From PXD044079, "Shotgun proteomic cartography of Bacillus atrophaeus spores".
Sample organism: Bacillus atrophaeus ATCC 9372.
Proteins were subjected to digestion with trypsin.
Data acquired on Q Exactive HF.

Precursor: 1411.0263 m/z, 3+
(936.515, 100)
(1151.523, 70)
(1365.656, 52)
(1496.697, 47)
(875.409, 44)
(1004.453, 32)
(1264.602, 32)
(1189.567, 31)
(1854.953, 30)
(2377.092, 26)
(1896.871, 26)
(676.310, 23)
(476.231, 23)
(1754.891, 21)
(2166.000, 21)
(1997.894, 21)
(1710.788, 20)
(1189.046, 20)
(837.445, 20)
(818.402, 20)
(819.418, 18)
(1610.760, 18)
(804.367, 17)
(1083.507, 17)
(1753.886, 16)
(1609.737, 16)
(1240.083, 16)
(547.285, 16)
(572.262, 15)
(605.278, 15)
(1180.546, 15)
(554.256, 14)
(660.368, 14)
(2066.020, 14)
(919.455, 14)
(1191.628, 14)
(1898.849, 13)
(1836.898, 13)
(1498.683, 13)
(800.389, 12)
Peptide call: LYIDGKFVPSASGATFVTPNPATGETLMTLFEAQAEDVDK
Match confidence: probable, 90%
Error: -3.5 ppm
Intensity explained: 80%
Backbone bonds with an ion: 20 of 39
Organism: Bacillus atrophaeus
Order not fixed by the main ion series: L1-F7, P9-A11, S12-V17, P19-N20, P21-A22, G24-E25, D37-K40
Assignments: 936.515: b8 | 1151.523: y10 | 1365.656: y12 | 1496.697: y13 | 875.409: y8 | 1004.453: y9 | 1264.602: y11 | 1854.953: b18 | 2377.092: y22 | 1896.871: y17 | 676.310: y6 | 476.231: y4 | 1754.891: b17 iso1 | 2166.000: y20 | 1997.894: y18 | 1710.788: y15 | 1189.046: y22²⁺ | 837.445: b7 | 819.418: b16-NH3²⁺ | 804.367: y7 | 1083.507: y20²⁺ | 1753.886: b17 | 1609.737: y14 | 605.278: y5 | 1180.546: y22-NH3²⁺ | 2066.020: b20 | 919.455: b18-NH3²⁺ | 1191.628: b11